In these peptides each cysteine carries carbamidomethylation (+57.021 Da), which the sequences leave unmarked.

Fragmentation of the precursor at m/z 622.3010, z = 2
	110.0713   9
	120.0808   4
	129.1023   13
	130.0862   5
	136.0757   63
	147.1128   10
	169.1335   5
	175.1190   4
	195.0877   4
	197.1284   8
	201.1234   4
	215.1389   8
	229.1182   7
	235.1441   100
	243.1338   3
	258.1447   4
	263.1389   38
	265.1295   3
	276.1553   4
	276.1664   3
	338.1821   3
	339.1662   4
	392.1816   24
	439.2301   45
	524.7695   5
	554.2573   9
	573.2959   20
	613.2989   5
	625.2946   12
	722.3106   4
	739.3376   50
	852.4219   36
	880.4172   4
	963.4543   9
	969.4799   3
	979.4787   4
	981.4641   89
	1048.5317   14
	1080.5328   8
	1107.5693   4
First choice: YVEINADYRT
Est. probability: 99%
Other candidates: none in contention
PTMs: none
Mass error: -0.5 ppm
Intensity explained: 80%
Observed mass: 1242.587 Da
Residues whose order the peaks leave open: R9-T10
Annotation:
- 136.0757: imm Y
- 201.1234: internal VE-CO
- 215.1389: internal EI-CO
- 229.1182: internal VE
- 235.1441: a2
- 243.1338: internal EI
- 263.1389: b2
- 276.1664: y2
- 392.1816: b3
- 439.2301: y3
- 554.2573: y4
- 613.2989: precursor-H2O²⁺
- 625.2946: y5
- 722.3106: y6-NH3
- 739.3376: y6
- 852.4219: y7
- 963.4543: y8-H2O
- 981.4641: y8
- 1080.5328: y9

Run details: Species listed for the study: Sulfurospirillum multivorans and Sulfurospirillum cavolei NBRC 109482. Proteomics of Sulfurospirillum multivorans and Sulfurospirillum cavolei to study fermentative hydrogen production. Cells were grown on pyruvate alone (fermentation) or pyruvate with fumarate as electron acceptor (respiration), and their proteomes were compared to identify the hydrogenase and enzymes involved in fermentation. Cells lysed by bead mill; crude extract run briefly into SDS gel, band excised, reduced, alkylated, trypsin digested, ZipTip desalted; nano-LC C18 90 min gradient, Orbitrap Fusion DDA with HCD. Recorded for this sample: material: cells; extract: crude extract, short SDS gel cleanup. Digestion protease: trypsin. Acquisition details: instrument Orbitrap Fusion, fragmentation HCD.